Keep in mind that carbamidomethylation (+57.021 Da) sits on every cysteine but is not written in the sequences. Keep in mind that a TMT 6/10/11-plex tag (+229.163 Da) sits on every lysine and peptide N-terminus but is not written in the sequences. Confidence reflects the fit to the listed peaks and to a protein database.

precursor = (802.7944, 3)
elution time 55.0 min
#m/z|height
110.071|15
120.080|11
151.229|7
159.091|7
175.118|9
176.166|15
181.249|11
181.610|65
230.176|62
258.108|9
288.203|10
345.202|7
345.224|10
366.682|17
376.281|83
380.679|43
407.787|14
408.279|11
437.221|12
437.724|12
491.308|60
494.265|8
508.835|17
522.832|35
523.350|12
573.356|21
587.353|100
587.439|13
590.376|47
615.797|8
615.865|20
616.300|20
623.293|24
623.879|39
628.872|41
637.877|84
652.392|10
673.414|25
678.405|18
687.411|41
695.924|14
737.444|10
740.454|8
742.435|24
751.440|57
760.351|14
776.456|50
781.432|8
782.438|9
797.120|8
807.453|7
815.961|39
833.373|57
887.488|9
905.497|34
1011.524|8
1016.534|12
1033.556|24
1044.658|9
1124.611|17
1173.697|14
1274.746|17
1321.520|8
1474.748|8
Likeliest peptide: KLNTEETVQEWVDK
Confidence: 99%
Mods: only the fixed ones
Formula: C99[13C]12H179N22[15N]3O33
Calculated monoisotopic mass: 2405.3411 Da
Precursor mass error: +8.4 ppm
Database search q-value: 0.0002
Source protein: Tyrosine--tRNA ligase (tyrS, P0AGK0)
Location: 90-103
Neutral mass: 2405.361 Da
Fragment assignments: 376.281 = y1, 491.308 = y2, 590.376 = y3, 776.456 = y4, 905.497 = y5, 1033.556 = y6, 587.439 = b1, 407.787 = b3^2, 1044.658 = b5, 522.832 = b5^2, 1173.697 = b6, 587.353 = b6^2, 1274.746 = b7, 637.877 = b7^2, 687.411 = b8^2, 751.440 = b9^2, 815.961 = b10^2, 573.356 = y3-NH3, 887.488 = y5-H2O, 1016.534 = y6-NH3, 1474.748 = y10-NH3, 628.872 = b7-H2O^2, 678.405 = b8-H2O^2, 742.435 = b9-H2O^2, 807.453 = b10-NH3^2, 797.120 = precursor-NH3^3, 159.091 = imm W

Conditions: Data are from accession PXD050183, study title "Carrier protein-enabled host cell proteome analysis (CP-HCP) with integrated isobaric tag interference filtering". The sample material stems from Escherichia coli. Conditions of this sample: strain: DH5-alpha; material: cell lysate digest; medium: LB broth. The protease used was trypsin. MS instrument: Orbitrap Fusion | fragmentation: HCD.